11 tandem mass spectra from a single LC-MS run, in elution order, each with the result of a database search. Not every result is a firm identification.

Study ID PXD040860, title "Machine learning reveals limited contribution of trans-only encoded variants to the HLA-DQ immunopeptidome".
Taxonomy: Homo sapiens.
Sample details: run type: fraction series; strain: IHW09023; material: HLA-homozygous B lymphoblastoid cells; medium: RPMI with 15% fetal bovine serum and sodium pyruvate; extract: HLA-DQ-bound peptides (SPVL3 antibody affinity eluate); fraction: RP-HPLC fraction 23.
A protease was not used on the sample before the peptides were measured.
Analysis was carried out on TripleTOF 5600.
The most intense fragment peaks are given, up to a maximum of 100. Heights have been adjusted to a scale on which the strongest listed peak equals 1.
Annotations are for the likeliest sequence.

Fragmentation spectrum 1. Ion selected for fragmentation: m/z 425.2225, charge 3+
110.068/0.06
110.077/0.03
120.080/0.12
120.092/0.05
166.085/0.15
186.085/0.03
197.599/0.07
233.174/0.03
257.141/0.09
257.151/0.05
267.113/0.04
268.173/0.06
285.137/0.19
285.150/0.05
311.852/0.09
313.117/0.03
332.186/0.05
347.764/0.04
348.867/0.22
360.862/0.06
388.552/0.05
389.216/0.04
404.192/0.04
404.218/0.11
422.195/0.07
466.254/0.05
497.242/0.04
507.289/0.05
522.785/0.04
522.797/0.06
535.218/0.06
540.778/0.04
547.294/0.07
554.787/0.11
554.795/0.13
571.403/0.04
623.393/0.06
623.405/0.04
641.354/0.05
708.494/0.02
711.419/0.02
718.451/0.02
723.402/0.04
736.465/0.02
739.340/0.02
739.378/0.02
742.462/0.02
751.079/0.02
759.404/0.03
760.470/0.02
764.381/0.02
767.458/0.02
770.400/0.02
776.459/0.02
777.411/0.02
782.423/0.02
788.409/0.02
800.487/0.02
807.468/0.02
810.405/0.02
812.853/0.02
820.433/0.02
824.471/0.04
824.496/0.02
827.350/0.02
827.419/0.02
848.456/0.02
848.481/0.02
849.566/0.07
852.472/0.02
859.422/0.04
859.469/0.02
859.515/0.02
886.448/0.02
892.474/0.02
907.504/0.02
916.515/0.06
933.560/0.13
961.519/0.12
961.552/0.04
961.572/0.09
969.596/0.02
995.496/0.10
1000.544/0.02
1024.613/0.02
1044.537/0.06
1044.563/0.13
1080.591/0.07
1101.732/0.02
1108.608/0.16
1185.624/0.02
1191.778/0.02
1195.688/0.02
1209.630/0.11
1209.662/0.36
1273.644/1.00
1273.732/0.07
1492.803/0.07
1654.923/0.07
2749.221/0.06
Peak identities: a1 at 110.07, imm. F at 120.08, y1 at 166.09, a2 at 257.14, b2 at 285.14, y2 at 313.12, b5++ at 332.19, b6++ at 389.22, b3-H2O at 404.19, b3 at 422.20, y4 at 497.24, y5-CH4SO at 547.29, b9++ at 554.79, y6 at 739.38, b6-H2O at 759.40, b6 at 777.41, b7 at 848.46, y7 at 852.47, b8 at 961.55, b9-CH4SO at 1044.56, a9 at 1080.59, b9 at 1108.61, precursor at 1273.64
Likeliest peptide: HFHLKNAIM(ox)F 95%

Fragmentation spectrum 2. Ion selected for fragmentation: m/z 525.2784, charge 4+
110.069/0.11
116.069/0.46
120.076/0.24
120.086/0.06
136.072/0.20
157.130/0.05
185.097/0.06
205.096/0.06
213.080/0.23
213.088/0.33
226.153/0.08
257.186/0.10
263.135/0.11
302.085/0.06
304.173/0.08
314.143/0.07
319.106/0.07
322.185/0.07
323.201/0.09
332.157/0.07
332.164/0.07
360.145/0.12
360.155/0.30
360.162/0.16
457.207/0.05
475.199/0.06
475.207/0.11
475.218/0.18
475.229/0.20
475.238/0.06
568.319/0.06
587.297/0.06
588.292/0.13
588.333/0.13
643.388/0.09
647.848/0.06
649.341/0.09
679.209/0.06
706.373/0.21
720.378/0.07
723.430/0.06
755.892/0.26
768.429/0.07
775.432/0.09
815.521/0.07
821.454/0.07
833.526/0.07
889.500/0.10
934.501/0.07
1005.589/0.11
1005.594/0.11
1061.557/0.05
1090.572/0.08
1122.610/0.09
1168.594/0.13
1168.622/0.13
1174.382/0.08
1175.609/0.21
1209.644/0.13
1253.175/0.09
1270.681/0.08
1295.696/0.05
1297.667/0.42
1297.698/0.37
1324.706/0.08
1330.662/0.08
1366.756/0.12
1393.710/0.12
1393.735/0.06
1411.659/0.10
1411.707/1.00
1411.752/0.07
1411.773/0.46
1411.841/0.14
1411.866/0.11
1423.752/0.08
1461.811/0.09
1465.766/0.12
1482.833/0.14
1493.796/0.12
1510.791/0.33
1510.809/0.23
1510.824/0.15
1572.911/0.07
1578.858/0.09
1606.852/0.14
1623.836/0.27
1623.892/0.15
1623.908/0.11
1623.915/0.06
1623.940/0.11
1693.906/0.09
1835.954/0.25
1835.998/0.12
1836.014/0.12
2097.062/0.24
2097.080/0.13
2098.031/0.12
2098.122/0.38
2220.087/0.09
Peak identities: imm. H at 110.07, y1 at 116.07, a2 at 157.13, y2 at 263.14, b3-H2O at 304.17, b3 at 322.19, y3-H2O at 360.16, y4-H2O at 457.21, y4 at 475.22, y5 at 588.29, b11++ at 649.34, b12++ at 706.37, b13++ at 755.89, b7-H2O at 815.52, b7 at 833.53, b9 at 1005.59, b10 at 1168.62, b11 at 1297.67, b12-H2O at 1393.71, b12 at 1411.71, b13-NH3 at 1493.80, b13 at 1510.79, b14-NH3 at 1606.85, b14 at 1623.84, b16 at 1835.95
Likeliest peptide: ALHKRQVGDYENVIPDFP 99%

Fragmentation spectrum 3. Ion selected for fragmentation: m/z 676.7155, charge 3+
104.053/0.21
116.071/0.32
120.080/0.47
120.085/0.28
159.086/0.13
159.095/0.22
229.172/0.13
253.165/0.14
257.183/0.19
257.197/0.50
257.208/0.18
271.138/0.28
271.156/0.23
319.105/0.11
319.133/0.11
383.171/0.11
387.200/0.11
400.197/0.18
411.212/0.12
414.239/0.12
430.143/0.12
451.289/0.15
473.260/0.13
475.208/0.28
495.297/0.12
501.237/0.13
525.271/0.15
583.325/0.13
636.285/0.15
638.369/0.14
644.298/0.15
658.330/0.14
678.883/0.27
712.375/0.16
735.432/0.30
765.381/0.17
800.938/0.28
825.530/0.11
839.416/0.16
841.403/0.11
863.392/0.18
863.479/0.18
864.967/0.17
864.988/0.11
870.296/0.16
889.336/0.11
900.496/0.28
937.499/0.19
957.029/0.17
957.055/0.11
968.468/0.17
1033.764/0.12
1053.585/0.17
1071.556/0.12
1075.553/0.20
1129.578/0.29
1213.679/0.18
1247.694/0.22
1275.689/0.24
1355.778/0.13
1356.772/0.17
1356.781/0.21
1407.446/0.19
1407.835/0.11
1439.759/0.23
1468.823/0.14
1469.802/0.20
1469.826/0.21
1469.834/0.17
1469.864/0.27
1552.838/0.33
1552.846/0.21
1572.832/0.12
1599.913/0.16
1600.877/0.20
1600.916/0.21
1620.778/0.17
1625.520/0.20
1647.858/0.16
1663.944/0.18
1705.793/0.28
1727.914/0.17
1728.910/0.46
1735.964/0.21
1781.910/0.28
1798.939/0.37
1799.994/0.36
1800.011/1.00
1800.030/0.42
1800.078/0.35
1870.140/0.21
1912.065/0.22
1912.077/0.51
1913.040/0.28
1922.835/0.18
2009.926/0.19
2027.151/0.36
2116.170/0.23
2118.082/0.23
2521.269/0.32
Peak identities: imm. M at 104.05, y1 at 116.07, y4-NH3 at 411.21, b7++ at 414.24, internal PLLMQ at 583.33, b12++ at 678.88, b13++ at 735.43, b14++ at 800.94, b15++ at 864.97, b16++ at 900.50, b17++ at 957.03, b10-NH3 at 1129.58, b12 at 1356.77, b13 at 1469.83, b14 at 1600.88, b15 at 1728.91, b16-CH4SO at 1735.96, b16-H2O at 1781.91, b16 at 1799.99, b17 at 1913.04
Likeliest peptide: KPVSKMRM(ox)ATPLLMQALP 75%; alternatively KPVSKM(ox)RMATPLLMQALP 15%

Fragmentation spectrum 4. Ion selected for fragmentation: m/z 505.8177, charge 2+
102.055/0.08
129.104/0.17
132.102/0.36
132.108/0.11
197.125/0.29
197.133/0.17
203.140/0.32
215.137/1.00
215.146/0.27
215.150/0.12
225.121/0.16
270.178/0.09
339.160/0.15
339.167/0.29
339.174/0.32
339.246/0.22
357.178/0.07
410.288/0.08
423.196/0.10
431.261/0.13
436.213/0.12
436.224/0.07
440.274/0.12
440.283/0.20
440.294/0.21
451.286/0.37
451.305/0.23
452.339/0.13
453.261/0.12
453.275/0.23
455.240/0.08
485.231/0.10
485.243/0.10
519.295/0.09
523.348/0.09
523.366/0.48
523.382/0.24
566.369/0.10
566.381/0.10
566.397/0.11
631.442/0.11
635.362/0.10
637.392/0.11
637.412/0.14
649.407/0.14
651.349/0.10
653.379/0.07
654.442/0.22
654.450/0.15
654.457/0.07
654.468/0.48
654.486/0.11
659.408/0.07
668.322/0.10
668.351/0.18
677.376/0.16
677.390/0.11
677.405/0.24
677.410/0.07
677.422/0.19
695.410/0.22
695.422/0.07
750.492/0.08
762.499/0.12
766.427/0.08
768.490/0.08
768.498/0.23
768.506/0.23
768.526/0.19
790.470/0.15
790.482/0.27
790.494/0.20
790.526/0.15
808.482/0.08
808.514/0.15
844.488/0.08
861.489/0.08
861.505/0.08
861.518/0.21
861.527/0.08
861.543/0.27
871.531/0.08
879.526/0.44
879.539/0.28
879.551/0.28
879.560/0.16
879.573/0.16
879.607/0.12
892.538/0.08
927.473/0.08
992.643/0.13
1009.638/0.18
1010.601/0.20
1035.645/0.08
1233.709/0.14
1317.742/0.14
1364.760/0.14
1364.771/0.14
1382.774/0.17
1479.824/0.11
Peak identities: a1 at 102.06, y1 at 132.10, y2 at 203.14, a2 at 215.14, b2-H2O at 225.12, b3-H2O at 339.17, b3 at 357.18, b8-H2O++ at 431.26, b4-H2O at 436.22, b8++ at 440.27, internal PKILA at 523.37, y6 at 654.46, b6-H2O at 677.41, b6 at 695.41, y7 at 768.50, b7-H2O at 790.48, b8-H2O at 861.52, b8 at 879.53
Likeliest peptide: ELNPKILAL 90%

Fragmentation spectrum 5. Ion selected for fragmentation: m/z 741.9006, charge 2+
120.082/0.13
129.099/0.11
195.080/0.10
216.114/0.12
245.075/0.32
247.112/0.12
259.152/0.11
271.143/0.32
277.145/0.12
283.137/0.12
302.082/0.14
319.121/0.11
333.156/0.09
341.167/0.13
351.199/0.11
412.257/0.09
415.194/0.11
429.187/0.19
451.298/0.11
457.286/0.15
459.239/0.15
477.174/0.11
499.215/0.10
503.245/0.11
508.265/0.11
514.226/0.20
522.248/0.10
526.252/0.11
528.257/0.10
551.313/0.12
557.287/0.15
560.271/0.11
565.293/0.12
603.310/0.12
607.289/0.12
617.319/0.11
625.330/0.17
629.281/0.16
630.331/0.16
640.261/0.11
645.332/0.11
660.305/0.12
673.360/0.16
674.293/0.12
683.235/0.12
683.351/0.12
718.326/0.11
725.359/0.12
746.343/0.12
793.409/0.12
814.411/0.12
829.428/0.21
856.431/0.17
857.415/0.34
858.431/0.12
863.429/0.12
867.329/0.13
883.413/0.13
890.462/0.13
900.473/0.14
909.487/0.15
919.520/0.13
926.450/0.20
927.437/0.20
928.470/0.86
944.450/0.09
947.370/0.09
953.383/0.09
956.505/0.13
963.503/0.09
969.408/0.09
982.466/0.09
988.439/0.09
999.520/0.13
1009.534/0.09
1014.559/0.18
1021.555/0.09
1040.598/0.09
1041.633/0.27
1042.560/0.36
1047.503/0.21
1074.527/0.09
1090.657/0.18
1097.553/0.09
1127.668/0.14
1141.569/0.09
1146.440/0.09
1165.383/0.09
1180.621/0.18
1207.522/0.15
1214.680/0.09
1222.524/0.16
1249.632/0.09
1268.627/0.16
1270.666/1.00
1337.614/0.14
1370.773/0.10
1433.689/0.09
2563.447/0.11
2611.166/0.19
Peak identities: no assignments
Likeliest peptide: no reliable match

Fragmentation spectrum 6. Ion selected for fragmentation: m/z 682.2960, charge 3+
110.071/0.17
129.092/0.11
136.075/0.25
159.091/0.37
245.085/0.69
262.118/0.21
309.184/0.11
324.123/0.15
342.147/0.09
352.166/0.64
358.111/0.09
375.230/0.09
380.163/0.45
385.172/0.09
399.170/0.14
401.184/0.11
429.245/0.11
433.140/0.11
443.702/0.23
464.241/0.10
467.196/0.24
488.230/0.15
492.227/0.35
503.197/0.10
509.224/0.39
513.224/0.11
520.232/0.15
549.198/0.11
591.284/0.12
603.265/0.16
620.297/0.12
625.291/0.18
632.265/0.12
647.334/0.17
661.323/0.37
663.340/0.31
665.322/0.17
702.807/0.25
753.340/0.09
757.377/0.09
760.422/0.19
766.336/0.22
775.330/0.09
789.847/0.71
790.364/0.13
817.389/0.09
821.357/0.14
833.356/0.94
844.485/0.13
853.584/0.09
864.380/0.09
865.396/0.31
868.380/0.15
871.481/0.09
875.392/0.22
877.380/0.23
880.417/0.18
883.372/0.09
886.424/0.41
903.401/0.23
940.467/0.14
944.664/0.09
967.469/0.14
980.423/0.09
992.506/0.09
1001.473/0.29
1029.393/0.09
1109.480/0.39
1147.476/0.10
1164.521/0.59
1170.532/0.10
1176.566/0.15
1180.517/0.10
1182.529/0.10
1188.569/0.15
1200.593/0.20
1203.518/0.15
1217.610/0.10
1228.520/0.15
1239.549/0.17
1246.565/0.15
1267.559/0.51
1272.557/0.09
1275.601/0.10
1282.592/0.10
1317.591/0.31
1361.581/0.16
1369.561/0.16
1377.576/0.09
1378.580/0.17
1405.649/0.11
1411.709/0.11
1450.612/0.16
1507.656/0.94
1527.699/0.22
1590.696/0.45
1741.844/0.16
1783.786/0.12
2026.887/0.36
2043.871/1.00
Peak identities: no assignments
Likeliest peptide: no reliable match

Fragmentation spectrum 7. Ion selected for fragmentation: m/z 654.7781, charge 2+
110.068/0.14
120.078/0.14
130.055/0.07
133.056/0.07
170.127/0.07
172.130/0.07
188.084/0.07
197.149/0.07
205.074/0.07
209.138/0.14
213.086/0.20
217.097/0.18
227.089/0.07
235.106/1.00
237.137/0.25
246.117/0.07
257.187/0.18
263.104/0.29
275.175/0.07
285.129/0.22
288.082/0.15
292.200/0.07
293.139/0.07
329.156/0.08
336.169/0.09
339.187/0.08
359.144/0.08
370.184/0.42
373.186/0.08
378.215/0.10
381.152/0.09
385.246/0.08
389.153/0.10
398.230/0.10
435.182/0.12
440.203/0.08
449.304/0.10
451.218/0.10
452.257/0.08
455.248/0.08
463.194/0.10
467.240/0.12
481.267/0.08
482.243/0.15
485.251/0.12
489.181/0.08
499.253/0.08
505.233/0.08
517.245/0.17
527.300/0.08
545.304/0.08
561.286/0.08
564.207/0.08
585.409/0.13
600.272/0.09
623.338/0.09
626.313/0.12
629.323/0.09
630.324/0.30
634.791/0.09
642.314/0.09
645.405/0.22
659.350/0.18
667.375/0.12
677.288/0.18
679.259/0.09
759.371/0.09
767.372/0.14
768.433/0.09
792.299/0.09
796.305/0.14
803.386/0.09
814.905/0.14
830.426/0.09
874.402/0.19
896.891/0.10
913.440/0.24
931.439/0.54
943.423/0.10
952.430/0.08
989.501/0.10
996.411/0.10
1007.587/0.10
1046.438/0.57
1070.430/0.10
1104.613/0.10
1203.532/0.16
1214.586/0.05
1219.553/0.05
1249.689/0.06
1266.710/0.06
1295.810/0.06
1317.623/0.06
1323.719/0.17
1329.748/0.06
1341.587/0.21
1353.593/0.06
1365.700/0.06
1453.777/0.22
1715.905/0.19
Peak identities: imm. F at 120.08, a2 at 235.11, b2 at 263.10, internal DGD at 288.08, y3 at 370.18, internal DEIF at 505.23, y4 at 517.25, y5 at 630.32, y6 at 759.37, b7 at 792.30, y7 at 874.40, y8-H2O at 913.44, y8 at 931.44, y9 at 1046.44
Likeliest peptide: DFDGDEIFHVD 98%

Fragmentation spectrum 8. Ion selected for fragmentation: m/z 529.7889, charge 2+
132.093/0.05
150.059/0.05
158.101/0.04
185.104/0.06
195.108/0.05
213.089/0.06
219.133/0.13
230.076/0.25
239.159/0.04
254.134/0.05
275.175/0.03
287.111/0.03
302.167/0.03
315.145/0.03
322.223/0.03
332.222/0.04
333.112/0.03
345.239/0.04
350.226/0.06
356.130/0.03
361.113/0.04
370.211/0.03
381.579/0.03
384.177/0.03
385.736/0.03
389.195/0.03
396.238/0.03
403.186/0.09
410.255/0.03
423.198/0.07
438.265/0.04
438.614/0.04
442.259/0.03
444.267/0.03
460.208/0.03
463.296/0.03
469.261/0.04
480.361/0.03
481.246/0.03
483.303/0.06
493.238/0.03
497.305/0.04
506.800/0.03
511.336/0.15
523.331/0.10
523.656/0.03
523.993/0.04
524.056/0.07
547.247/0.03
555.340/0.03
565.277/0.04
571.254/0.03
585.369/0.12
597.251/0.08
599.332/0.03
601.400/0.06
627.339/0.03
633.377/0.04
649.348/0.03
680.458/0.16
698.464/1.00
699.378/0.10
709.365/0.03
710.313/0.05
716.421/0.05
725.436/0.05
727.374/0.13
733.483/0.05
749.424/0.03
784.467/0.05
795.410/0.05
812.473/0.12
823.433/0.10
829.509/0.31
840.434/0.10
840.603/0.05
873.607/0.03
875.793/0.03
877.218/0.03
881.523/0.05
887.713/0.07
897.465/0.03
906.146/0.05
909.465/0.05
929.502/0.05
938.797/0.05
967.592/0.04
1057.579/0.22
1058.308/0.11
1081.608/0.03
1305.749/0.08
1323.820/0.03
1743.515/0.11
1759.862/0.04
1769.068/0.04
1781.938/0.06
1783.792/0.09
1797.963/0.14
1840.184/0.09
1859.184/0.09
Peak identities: y2 at 219.13, b2 at 230.08, y3 at 332.22, a3 at 333.11, b3 at 361.11, b5-NH3 at 597.25, y5 at 601.40, y6-H2O at 680.46, y6 at 698.46, b6-H2O at 709.37, b6-NH3 at 710.31, b6 at 727.37, y7-NH3 at 812.47, b7-NH3 at 823.43, y7 at 829.51, b7 at 840.43, b8-H2O at 909.47
Likeliest peptide: DNMPRILSL 80%

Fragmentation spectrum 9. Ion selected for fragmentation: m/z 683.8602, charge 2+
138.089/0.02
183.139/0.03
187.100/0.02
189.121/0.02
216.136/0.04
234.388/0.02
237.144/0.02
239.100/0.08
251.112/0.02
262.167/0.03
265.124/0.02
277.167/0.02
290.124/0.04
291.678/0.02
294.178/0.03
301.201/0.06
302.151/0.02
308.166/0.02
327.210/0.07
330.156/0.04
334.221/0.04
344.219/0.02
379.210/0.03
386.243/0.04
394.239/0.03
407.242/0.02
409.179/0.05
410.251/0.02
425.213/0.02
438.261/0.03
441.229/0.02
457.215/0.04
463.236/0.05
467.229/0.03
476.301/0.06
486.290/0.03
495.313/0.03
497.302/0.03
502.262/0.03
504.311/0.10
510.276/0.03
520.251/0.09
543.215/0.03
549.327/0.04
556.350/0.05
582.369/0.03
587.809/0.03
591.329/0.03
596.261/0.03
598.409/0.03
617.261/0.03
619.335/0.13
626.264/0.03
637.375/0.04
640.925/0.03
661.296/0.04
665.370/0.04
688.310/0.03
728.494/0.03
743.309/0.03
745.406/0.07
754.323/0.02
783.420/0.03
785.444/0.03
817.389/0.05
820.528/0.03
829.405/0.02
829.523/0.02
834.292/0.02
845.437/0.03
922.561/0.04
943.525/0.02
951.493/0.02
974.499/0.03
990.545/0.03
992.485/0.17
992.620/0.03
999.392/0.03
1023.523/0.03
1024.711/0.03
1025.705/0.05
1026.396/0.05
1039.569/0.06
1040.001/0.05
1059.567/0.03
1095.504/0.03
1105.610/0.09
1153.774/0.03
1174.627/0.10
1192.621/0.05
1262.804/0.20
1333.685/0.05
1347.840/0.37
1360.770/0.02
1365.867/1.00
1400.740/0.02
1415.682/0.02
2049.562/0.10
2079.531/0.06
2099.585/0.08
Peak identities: b3-H2O at 308.17, b4 at 463.24, b5-H2O at 502.26, b5 at 520.25, b11-H2O++ at 587.81, a6 at 591.33, b6 at 619.34, b8 at 845.44, b9-H2O at 974.50, b9 at 992.49, y10-H2O at 1023.52, b10 at 1105.61, b11-H2O at 1174.63, b11 at 1192.62
Likeliest peptide: DPIHGVPEFISVG 90%

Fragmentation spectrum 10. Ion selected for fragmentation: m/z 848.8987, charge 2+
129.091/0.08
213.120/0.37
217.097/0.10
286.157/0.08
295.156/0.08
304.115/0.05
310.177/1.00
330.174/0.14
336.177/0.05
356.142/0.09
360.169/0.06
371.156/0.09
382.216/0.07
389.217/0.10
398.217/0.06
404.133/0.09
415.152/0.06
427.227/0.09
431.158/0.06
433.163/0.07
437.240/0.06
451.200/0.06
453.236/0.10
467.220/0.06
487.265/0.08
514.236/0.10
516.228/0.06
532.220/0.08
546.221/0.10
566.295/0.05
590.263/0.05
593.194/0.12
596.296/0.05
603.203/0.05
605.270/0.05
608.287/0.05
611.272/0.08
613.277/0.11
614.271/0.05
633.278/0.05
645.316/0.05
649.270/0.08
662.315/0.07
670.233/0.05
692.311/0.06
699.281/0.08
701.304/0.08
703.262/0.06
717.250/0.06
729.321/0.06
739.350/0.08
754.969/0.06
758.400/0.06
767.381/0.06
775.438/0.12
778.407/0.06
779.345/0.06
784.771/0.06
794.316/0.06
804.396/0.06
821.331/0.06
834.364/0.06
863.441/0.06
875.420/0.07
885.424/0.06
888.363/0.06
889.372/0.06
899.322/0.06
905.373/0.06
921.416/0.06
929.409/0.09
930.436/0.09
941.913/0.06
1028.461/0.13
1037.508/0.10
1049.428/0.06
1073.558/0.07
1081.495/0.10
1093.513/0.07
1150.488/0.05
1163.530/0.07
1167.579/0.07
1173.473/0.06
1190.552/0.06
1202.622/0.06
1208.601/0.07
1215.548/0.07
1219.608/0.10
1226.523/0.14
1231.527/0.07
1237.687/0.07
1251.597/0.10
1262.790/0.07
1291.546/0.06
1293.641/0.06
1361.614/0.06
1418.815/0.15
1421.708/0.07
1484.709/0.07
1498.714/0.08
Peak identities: y2 at 213.12, b3 at 304.12, y3 at 310.18, b4-H2O at 415.15, b4 at 433.16, b5 at 532.22, b9 at 1028.46, b10-H2O at 1173.47, b13 at 1484.71
Likeliest peptide: SDTEVYGEFYPVPPP 90%

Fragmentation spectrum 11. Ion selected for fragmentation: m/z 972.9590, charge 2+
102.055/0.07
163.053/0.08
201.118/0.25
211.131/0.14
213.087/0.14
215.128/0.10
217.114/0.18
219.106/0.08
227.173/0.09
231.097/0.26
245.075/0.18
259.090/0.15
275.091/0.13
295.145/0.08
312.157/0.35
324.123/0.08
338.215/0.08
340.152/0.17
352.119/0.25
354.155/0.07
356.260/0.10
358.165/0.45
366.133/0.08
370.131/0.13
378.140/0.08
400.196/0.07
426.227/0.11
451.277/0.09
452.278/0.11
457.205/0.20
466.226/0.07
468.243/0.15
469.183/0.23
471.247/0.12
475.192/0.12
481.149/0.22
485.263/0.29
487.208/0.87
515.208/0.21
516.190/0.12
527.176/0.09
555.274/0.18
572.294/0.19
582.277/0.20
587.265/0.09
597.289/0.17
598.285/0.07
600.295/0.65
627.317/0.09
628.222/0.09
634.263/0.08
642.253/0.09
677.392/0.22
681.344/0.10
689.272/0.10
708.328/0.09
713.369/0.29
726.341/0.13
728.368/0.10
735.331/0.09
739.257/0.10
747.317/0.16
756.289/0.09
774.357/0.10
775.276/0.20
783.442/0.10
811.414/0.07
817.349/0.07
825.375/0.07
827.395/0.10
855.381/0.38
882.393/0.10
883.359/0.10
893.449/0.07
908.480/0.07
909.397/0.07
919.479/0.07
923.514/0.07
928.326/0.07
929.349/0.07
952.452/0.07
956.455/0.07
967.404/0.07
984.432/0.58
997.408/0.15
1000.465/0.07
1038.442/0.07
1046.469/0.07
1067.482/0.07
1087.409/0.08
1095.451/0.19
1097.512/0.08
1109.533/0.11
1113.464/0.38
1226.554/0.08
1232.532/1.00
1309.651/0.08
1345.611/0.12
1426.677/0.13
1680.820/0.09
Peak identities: a1 at 102.06, y2-H2O at 231.10, b2 at 245.08, b3-H2O at 340.15, b3 at 358.17, y3 at 378.14, internal PIQE at 468.24, b4-H2O at 469.18, internal DIEI at 471.25, b4 at 487.21, internal QEEE at 516.19, a5 at 572.29, b5-H2O at 582.28, internal PIQEE at 597.29, internal PIQEE M+1 at 598.29, b5 at 600.30, b6 at 713.37, internal PIQEEE at 726.34, b8 at 923.51, y10 at 1232.53, b11 at 1309.65, y11 at 1345.61
Likeliest peptide: EDIEIIPIQEEEEEET 99%